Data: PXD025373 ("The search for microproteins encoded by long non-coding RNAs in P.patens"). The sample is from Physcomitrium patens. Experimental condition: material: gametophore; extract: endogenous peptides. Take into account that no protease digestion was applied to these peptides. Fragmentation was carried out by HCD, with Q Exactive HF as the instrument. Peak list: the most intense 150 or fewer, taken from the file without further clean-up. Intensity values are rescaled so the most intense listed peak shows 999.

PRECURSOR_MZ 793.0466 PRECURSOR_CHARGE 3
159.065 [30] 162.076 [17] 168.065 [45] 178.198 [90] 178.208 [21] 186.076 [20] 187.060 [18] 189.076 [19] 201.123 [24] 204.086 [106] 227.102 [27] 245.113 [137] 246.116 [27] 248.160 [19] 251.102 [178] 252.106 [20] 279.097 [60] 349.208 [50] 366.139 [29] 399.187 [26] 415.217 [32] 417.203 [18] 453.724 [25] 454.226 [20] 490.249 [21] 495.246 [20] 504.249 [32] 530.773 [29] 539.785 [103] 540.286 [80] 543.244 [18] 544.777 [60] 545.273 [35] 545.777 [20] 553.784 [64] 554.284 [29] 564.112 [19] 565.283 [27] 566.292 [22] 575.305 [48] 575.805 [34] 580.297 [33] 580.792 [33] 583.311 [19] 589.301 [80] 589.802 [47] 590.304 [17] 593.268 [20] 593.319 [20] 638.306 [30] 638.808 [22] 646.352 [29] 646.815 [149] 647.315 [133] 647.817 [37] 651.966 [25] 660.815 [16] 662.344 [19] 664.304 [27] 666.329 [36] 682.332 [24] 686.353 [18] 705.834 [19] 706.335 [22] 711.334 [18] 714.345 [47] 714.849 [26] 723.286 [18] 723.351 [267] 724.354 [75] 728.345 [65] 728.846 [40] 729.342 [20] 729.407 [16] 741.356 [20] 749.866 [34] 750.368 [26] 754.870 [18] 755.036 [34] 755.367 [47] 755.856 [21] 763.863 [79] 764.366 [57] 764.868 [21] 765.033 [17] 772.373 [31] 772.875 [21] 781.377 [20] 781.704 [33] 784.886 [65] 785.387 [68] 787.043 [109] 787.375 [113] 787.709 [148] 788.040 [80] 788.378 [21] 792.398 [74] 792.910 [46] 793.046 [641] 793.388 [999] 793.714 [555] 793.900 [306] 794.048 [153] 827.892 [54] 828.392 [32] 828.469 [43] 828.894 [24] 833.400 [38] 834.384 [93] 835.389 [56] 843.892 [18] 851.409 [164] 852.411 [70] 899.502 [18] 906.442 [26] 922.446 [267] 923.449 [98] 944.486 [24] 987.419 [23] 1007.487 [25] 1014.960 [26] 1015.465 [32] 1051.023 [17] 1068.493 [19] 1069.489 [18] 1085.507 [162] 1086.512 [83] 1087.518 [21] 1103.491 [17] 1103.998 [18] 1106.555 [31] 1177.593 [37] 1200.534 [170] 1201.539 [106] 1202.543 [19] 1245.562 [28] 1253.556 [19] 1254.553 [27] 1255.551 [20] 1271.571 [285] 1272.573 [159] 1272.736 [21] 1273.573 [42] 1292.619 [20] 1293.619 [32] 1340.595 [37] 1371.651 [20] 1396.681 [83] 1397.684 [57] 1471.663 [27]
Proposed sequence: DYGTRAKNTVADYAQGTTDTTK, almost certain
Modified residues: none
Chemical formula: C99H157N29O39
Monoisotopic mass: 2376.1193 Da
Mass error: -0.6 ppm
Explained intensity: 54%
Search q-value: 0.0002
Observed mass: 2376.118 Da
Residues the ladder does not order: D1-Y2, G3-R5, K7-N8, T18-D19, T21-K22
What each peak is:
ion	m/z
TV internal	201.123
y2	248.160
a2	251.102
a2 isotope	252.106
b2	279.097
y3	349.208
y8-H2O++	417.203
b8++	453.724
b8++ isotope	454.226
b9-H2O++	495.246
b9++	504.249
b10-H2O++	544.777
b10++	553.784
b10++ isotope	554.284
y5	565.283
b11-H2O++	580.297
b11++	589.301
b11++ isotope	589.802
b11++ 2nd isotope	590.304
b5	593.268
b12-NH3++	638.306
b12-NH3++ isotope	638.808
b12++	646.815
b12++ isotope	647.315
b12++ 2nd isotope	647.817
b6	664.304
y6	666.329
y7	723.351
y7 isotope	724.354
b13++	728.345
b13++ isotope	728.846
b13++ 2nd isotope	729.342
b14++	763.863
b14++ isotope	764.366
b14++ 2nd isotope	764.868
parent-H2O+++	787.043
parent-H2O+++ isotope	787.375
parent-H2O+++ 2nd isotope	787.709
parent-H2O+++ 3rd isotope	788.040
parent+++	793.046
b15++	827.892
b15++ isotope	828.392
b15++ 2nd isotope	828.894
y8-H2O	833.400
y8-NH3	834.384
y8-NH3 isotope	835.389
y8	851.409
y8 isotope	852.411
b8	906.442
y9	922.446
y9 isotope	923.449
b9	1007.487
b19++	1014.960
b19++ isotope	1015.465
y10	1085.507
y10 isotope	1086.512
y10 2nd isotope	1087.518
b10	1106.555
b11	1177.593
y11	1200.534
y11 isotope	1201.539
y11 2nd isotope	1202.543
y12-H2O	1253.556
y12-NH3	1254.553
y12-NH3 isotope	1255.551
y12	1271.571
y12 isotope	1272.573
y12 2nd isotope	1273.573
b12	1292.619
b12 isotope	1293.619